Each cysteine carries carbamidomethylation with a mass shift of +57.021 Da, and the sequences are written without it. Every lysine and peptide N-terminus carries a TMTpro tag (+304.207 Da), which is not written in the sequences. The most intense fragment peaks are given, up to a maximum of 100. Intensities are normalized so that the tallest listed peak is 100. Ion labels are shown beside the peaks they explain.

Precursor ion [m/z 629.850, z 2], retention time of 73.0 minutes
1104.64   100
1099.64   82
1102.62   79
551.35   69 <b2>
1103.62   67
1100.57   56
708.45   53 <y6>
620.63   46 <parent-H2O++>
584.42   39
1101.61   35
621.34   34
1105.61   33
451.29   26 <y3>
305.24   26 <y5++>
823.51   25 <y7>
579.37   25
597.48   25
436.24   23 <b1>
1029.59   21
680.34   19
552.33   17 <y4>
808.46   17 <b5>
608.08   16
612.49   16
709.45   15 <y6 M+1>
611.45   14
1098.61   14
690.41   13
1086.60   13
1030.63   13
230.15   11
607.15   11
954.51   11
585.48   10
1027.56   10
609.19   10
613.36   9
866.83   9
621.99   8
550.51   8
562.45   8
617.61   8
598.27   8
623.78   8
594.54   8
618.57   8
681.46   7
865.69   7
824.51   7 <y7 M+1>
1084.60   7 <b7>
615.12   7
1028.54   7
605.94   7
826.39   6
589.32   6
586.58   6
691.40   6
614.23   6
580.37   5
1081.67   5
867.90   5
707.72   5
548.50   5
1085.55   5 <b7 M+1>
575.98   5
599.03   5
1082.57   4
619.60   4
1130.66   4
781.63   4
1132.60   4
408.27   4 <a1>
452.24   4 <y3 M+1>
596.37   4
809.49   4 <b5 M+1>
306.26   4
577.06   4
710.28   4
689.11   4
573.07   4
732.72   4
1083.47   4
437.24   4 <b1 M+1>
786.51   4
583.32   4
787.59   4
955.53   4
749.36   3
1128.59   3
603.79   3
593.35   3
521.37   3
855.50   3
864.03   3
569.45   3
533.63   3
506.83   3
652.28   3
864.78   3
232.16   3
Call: MDVGTIYR (prob. 0.95)
Molecular formula: C49[13C]7H92N12[15N]2O16S
Intensity explained: 25%
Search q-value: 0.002
From protein: Dysferlin (DYSF, O75923)
Neutral mass: 1257.685 Da

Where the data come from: Sampled organism(s): Homo sapiens. Experimental condition: strain: HEK293A; material: cells; extract: streptavidin pulldown of biotinylated proteins; multiplexed conditions: Galphaq(Q209L)-TurboID, Galphaq(wild type)-TurboID, TurboID-CaaX control. Enzyme: trypsin. Instrument: Orbitrap Fusion (fragmentation by CID). Fragment masses are of low resolution, good to about 0.5 m/z.